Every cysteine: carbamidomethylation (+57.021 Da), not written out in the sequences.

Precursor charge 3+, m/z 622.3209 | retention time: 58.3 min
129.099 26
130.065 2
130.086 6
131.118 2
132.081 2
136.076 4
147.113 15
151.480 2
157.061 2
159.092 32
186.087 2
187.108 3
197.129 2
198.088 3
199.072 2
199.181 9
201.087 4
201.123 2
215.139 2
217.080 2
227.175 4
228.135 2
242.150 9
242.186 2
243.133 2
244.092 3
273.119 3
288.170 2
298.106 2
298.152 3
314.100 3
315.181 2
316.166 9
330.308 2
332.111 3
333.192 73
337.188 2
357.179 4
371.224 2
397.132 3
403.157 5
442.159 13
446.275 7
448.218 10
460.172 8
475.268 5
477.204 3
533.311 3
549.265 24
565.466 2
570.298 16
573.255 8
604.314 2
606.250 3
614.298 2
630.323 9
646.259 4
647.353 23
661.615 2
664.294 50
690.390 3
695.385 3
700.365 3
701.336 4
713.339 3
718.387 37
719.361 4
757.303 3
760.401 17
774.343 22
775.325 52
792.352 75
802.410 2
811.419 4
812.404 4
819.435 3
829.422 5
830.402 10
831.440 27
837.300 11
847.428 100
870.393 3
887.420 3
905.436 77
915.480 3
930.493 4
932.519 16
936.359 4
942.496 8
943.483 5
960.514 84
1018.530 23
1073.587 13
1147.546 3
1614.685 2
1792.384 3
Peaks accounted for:
mz,ion
147.113,y1 +K
333.192,y2 +W
448.218,y3 +D
549.265,y4 +T
664.294,y5 +D
792.352,y6 +Q
905.436,y7 +L
1018.530,y8 +L
242.186,b2 +KL
446.275,b4 +GF
533.311,b5 +S
647.353,b6 +N
718.387,b7 +A
847.428,b8 +E
960.514,b9 +L
1073.587,b10 +L
130.086,y1-NH3
315.181,y2-H2O
316.166,y2-NH3
774.343,y6-H2O
775.325,y6-NH3
887.420,y7-H2O
701.336,y12-H2O(2+)
630.323,b6-NH3
829.422,b8-H2O
830.402,b8-NH3
942.496,b9-H2O
943.483,b9-NH3
690.390,a7
819.435,a8
932.519,a9
186.087,int NA
199.072,int DT-H2O
199.181,int LL-CO
201.087,int AE
215.139,int EL-CO
217.080,int DT
227.175,int LL
242.150,int LQ
243.133,int EL
244.092,int QD
273.119,int SNA
314.100,int DTD-H2O
332.111,int DTD
357.179,int LQD
159.092,imm(W)
Proposed sequence: KLGFSNAELLQDTDWK
Match confidence: secure
Chemical formula: C84H129N21O27
Calculated mass: 1863.9367 Da
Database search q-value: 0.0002
Protein: Uncharacterized protein (SMACR_07760, A0A8S8ZPT6)
Protein positions: 394-409
Organism: Sordaria macrospora
Measured neutral mass: 1863.941 Da
Peptide ends: one end was not made by the enzyme

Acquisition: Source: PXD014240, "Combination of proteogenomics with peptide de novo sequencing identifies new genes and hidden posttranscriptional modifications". Species sampled: Sordaria macrospora. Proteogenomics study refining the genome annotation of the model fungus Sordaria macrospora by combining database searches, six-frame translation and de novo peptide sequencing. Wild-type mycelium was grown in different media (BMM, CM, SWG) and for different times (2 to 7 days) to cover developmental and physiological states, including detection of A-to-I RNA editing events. Protease for the digest: trypsin.